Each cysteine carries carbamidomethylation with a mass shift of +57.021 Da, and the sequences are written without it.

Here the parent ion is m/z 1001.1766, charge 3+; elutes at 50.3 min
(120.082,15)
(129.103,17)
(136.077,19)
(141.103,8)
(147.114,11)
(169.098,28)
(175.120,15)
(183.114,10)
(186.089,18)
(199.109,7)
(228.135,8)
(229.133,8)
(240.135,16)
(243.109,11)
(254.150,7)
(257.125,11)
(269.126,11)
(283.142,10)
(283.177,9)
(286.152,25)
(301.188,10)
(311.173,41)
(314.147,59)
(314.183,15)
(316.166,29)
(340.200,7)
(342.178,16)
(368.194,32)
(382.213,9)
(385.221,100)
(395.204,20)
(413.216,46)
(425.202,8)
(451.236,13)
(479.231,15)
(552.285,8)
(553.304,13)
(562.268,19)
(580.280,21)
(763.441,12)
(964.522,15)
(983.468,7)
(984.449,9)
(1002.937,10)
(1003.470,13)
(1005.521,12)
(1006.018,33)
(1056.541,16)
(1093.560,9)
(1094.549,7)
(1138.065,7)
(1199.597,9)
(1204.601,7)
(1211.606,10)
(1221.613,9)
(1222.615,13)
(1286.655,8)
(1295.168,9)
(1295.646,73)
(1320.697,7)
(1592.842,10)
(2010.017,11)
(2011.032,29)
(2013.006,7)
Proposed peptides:
#1 AGGAGVPAFYTPTGYGTLVQEGGSPIKYN(+0.98)K - highly likely
Modified residues: deamidation on N29; Chemical formula: C137H205N33O43; Bond coverage: 13 of 29; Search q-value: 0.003; Protein match: Succinyl-CoA:3-ketoacid coenzyme A transferase 1, mitochondrial (OXCT1, P55809); Position in protein: 147-176; Taxon: Homo sapiens
Peak labels: a(6) (385.221), b(5) (314.147), b(6) (413.216), PAF internal (316.166), a(5) (286.152), PAFYT internal (580.280), b(6)-H2O (395.204), Imm-Y (136.077), b(3) (186.089), y(1)-H2O (129.103), y(9) (964.522), PAFY internal (479.231), Imm-F (120.082), y(4) (553.304), y(11) iso1 (1222.615), y(6) (763.441), y(19)++ (1005.521), b(4) (257.125), y(1) (147.114), y(19) (2010.017), GGAG internal (243.109), y(24)++ (1295.168), y(11) (1221.613), y(10) (1093.560), AGV internal (228.135), y(3) (425.202), a(4) (229.133), y(24)-NH3++ (1286.655), y(12) (1320.697), GVP internal (254.150), y(11)-NH3 (1204.601)

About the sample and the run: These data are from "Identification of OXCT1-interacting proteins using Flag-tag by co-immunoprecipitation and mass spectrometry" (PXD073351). Taxon: Homo sapiens. The study asks how the ketone body enzyme OXCT1, which enters the nucleus after glucose deprivation, acts in liver cancer cells and affects immunotherapy response. Flag-tagged OXCT1 or empty vector was expressed in Huh7 cells with or without glucose deprivation, and interacting proteins were identified by Flag immunoprecipitation and mass spectrometry. Flag immunoprecipitation from Huh7 cells, Flag peptide elution, SDS-PAGE with Coomassie staining, band excision, TCEP reduction, iodoacetamide alkylation, in-gel trypsin digestion; LC-MS/MS on Q Exactive HF-X. Conditions of this sample: strain: Huh7; material: cells; extract: Flag immunoprecipitate, in-gel trypsin digest. Protease used: trypsin. The instrument was Q Exactive HF-X, and the fragmentation method was HCD.